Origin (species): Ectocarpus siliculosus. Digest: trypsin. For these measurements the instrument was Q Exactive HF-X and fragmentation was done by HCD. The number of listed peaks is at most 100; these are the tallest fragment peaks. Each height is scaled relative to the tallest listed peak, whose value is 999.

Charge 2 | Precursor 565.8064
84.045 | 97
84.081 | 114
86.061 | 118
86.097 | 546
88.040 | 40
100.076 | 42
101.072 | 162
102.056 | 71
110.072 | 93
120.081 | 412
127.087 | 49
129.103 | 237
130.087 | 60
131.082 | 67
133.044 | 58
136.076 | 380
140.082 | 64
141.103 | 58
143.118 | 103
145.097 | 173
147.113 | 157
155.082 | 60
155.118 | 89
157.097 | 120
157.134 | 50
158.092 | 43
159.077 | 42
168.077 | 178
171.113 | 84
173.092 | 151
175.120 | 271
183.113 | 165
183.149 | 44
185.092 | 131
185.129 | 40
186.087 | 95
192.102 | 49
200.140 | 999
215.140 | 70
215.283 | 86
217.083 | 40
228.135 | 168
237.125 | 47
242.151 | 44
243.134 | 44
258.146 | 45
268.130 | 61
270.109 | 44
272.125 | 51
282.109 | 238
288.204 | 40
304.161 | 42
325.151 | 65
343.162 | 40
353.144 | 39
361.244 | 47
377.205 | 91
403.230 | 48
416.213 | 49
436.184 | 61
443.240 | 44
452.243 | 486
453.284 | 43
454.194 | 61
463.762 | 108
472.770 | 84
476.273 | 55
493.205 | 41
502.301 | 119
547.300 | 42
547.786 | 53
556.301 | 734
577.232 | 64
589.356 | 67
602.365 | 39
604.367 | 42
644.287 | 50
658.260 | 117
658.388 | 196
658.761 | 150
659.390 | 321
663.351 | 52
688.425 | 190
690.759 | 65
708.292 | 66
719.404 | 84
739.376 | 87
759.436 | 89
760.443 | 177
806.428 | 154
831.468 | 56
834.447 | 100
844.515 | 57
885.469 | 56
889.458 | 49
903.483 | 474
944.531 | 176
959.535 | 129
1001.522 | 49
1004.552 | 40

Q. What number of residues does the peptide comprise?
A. 11 residues in total.

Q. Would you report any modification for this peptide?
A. No modification to report.

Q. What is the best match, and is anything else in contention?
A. NLPSDATATLK (prob. 0.99)

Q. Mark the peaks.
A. 84.08 [imm. K-NH3] | 86.10 [imm. L/I] | 88.04 [imm. D] | 129.10 [y1-H2O] | 130.09 [y1-NH3] | 147.11 [y1] | 200.14 [a2] | 228.14 [b2] | 361.24 [y3] | 443.24 [y9-H2O²⁺] | 452.24 [y9²⁺] | 604.37 [y6] | 806.43 [y8] | 885.47 [y9-H2O] | 903.48 [y9]

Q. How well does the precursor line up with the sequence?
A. Taking 565.8062 as the calculated m/z, the error equals +0.3 ppm.

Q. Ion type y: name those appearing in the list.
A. y1, y3, y6, y8 and y9.

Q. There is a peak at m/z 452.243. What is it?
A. m/z 452.243, ion y9²⁺, the last 9 residues (PSDATATLK), charge 2+.

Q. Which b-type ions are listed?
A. b2.